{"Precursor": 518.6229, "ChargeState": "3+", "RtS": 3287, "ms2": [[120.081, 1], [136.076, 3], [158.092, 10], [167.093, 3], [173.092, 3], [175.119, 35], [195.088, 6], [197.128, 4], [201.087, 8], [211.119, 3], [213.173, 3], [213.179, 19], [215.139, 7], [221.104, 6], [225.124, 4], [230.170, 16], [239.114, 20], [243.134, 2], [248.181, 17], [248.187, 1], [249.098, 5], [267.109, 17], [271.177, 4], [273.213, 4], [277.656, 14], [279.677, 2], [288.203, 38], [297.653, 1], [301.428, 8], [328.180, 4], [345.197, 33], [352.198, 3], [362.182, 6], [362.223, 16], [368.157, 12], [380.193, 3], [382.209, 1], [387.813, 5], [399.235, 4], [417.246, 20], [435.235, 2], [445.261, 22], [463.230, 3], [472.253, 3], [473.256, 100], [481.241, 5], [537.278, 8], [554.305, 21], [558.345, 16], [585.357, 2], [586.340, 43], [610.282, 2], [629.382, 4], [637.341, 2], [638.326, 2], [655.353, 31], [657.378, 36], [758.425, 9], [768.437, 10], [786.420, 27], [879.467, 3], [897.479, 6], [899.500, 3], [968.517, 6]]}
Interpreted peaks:
175.119,y1 +R
288.203,y2 +L
417.246,y3 +E
554.305,y4 +H
277.656,y4++
655.353,y5 +T
328.180,y5++
768.437,y6 +L
897.479,y7 +E
968.517,y8 +A
345.197,b1 +(tmt)-D
473.256,b2 +Q
586.340,b3 +I
657.378,b4 +A
786.420,b5 +E
899.500,b6 +L
158.092,y1-NH3
271.177,y2-NH3
399.235,y3-H2O
537.278,y4-NH3
637.341,y5-H2O
638.326,y5-NH3
879.467,y7-H2O
445.261,a2
558.345,a3
629.382,a4
758.425,a5
173.092,internal AE-CO
197.128,internal LT-H2O
201.087,internal AE
211.119,internal TH-CO
215.139,internal LT
221.104,internal TH-H2O
225.124,internal EL-H2O
239.114,internal TH
243.134,internal EL
249.098,internal HE-H2O
267.109,internal HE
352.198,internal LTH
362.182,internal HEL-H2O
368.157,internal THE
380.193,internal HEL
481.241,internal ELTH
230.170,whole tag
Proposed sequence: (tmt)-DQIAELTHELR
Reliability: firm
PTMs: a TMT 6/10/11-plex tag on the N-terminus; Chemical formula: C64[13C]4H113N18[15N]O22; Matched intensity: 86%; Cleavages seen: 10 of 10; Protein: Ecotropic viral integration site 5 protein (Evi5, P97366); Protein positions: 698-708; Measured neutral mass: 1552.847 Da

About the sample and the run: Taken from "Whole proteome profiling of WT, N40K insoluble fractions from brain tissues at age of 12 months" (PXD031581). Sample: Mus musculus. Conditions of this sample: run type: fraction series; material: hippocampus; time: 12 months of age; extract: RIPA-insoluble fraction (8 M urea, 2% SDS); tmt mix: wild type and N40K transgenic; fraction: 32. The proteins had been digested by trypsin. Recorded with HCD fragmentation (instrument: Q Exactive HF).